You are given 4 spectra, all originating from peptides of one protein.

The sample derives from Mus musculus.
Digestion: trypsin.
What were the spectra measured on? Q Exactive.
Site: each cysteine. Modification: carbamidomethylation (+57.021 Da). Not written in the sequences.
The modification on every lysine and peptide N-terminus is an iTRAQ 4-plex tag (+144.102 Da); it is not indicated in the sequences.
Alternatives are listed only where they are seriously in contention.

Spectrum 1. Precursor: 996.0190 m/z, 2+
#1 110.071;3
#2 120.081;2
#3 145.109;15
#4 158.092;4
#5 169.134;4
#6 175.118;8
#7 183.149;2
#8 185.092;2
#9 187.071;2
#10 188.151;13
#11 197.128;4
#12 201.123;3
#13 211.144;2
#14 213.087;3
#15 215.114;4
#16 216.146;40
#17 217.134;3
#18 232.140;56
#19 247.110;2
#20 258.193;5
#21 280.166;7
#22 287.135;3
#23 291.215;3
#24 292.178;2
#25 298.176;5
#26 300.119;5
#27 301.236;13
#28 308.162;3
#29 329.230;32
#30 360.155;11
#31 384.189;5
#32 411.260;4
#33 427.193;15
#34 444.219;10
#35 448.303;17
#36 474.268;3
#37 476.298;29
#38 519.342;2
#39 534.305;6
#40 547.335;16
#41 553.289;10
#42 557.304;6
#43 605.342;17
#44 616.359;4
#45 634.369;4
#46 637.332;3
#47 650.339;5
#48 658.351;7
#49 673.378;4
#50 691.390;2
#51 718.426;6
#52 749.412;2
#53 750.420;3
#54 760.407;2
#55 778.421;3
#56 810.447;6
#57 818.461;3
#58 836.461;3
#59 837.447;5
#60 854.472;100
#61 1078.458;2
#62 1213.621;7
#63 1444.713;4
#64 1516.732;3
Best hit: AIFASGSPFDPVTLPDGR
P(correct): 0.99
Assigned peaks:
* 854.472 = y8
* 232.140 = y2
* 216.146 = b1
* 329.230 = b2
* 476.298 = b3
* 448.303 = a3
* 547.335 = b4
* 145.109 = intact tag
* 427.193 = y4-17
* 188.151 = a1
* 301.236 = a2
* 360.155 = internal-PFD
* 444.219 = y4
* 175.118 = y1
* 280.166 = internal-PVT-18
* 1213.621 = y11
* 658.351 = y6
* 557.304 = y5
* 298.176 = internal-PVT
* 837.447 = y8-17
* 673.378 = b6-18
* 634.369 = b5
* 215.114 = y2-17
* 197.128 = internal-PV
* 1444.713 = y14
* 169.134 = internal-PV-28
* 616.359 = b5-18
* 411.260 = internal-PVTL
* 158.092 = y1-17
* 201.123 = internal-VT
* 836.461 = y8-18
* 778.421 = b7
* 213.087 = internal-DP
* 120.081 = imm(F)
* 211.144 = internal-LP
* 760.407 = b7-18
* 185.092 = internal-SP
* 519.342 = a4
* 691.390 = b6
* 183.149 = internal-LP-28

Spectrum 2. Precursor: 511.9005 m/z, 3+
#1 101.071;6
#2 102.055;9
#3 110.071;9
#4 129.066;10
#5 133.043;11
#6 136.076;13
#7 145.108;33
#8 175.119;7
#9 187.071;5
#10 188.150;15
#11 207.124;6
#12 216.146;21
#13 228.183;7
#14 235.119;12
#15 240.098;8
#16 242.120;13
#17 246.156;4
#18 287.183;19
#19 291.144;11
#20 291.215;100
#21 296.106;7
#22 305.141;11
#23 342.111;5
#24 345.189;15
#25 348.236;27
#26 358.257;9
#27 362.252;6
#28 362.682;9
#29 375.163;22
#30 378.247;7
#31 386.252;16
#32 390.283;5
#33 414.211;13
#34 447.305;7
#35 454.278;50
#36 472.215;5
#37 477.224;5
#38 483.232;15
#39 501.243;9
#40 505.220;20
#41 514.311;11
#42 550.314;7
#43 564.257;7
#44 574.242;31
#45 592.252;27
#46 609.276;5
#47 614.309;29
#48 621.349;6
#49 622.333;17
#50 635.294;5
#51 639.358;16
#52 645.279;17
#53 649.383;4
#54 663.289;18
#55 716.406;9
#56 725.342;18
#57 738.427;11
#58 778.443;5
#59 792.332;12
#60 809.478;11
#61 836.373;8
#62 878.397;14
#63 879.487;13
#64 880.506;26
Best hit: AECSAEQCYK
P(correct): 0.99
Assigned peaks:
* 291.215 = y1
* 454.278 = y2
* 145.108 = intact tag
* 574.242 = b4-18
* 614.309 = y3
* 592.252 = b4
* 216.146 = b1
* 505.220 = b3
* 663.289 = b5
* 725.342 = y4-17
* 645.279 = b5-18
* 345.189 = b2
* 188.150 = a1
* 136.076 = imm(Y)
* 792.332 = b6
* 133.043 = imm(C(cam))
* 102.055 = imm(E)
* 564.257 = a4
* 101.071 = imm(Q)
* 477.224 = a3
* 635.294 = a5

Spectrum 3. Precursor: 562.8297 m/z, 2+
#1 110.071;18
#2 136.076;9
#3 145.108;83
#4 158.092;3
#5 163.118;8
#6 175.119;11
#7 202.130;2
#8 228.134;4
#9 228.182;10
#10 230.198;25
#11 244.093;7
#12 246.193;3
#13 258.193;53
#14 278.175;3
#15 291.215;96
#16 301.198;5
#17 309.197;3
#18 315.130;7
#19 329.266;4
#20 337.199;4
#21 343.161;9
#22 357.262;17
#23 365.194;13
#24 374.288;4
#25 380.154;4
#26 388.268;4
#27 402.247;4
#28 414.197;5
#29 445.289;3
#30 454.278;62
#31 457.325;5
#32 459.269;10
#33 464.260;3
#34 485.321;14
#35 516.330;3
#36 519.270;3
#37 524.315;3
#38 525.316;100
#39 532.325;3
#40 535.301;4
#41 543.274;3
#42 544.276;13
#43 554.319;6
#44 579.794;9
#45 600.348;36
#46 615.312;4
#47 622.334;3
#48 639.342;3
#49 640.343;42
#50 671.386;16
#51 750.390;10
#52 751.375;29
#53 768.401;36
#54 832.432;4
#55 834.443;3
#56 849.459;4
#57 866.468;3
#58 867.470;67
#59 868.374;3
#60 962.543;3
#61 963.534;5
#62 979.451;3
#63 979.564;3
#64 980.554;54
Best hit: IVQDAYK
P(correct): 0.99
Assigned peaks:
* 525.316 = y3
* 291.215 = y1
* 145.108 = intact tag
* 867.470 = y6
* 454.278 = y2
* 258.193 = b1
* 640.343 = y4
* 768.401 = y5
* 600.348 = b4
* 751.375 = y5-17
* 230.198 = a1
* 357.262 = b2
* 671.386 = b5
* 485.321 = b3
* 750.390 = y5-18
* 343.161 = internal-VQD
* 136.076 = imm(Y)
* 315.130 = internal-QDA
* 244.093 = internal-QD
* 554.319 = precursor-17^2
* 457.325 = a3
* 414.197 = internal-VQDA
* 329.266 = a2
* 228.134 = internal-VQ
* 849.459 = y6-18
* 622.334 = y4-18
* 834.443 = b6

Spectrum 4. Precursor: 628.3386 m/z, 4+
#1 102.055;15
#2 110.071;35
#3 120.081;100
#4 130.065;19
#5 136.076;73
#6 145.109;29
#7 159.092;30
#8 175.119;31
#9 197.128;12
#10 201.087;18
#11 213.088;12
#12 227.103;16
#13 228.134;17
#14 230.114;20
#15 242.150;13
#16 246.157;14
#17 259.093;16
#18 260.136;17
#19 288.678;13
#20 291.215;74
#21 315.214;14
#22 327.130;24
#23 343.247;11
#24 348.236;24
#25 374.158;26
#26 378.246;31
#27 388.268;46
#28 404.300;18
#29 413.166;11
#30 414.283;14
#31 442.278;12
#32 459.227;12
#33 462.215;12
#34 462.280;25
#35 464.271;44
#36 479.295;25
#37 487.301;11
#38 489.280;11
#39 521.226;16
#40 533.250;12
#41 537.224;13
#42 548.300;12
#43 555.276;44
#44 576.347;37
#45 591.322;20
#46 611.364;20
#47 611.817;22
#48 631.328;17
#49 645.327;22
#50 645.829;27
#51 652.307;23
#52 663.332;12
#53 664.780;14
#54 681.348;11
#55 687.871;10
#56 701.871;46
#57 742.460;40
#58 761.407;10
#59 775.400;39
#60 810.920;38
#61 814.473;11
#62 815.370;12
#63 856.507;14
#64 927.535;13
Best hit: DMAAFNERPIIFALSNPTSK
P(correct): 0.99
Assigned peaks:
* 120.081 = imm(F)
* 291.215 = y1
* 701.871 = b11^2
* 775.400 = b12^2
* 810.920 = b13^2
* 576.347 = y4
* 378.246 = y2
* 145.109 = intact tag
* 645.829 = b10^2 iso1
* 479.295 = y3
* 645.327 = b10^2
* 260.136 = b1
* 102.055 = imm(E)
* 288.678 = y4^2
* 462.215 = b3
* 533.250 = b4

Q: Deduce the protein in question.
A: NADP-dependent malic enzyme (Me1, P06801).

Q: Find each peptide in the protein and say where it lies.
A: DMAAFNERPIIFALSNPTSK (393-412), AECSAEQCYK (413-422), AIFASGSPFDPVTLPDGR (428-445), IVQDAYK (517-523).

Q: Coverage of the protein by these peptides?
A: The peptides cover 55 of the 572 residues, i.e. 10%.